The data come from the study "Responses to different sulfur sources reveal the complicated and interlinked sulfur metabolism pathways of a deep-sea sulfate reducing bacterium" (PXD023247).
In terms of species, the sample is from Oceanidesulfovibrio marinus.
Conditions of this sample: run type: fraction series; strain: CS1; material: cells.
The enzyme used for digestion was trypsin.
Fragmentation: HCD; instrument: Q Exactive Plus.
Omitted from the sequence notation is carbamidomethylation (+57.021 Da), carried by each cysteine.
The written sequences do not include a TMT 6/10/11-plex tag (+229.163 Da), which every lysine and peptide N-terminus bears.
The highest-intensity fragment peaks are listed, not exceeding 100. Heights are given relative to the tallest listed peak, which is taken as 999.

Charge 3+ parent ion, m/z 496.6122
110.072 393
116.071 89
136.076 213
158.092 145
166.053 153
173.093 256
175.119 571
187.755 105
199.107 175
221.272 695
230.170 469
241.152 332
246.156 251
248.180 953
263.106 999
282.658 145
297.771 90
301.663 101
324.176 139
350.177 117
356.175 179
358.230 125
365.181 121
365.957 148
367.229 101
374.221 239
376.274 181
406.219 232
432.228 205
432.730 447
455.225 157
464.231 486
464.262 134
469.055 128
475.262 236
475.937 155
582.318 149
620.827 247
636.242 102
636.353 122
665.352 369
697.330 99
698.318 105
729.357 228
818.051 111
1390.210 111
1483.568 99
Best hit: no reliable match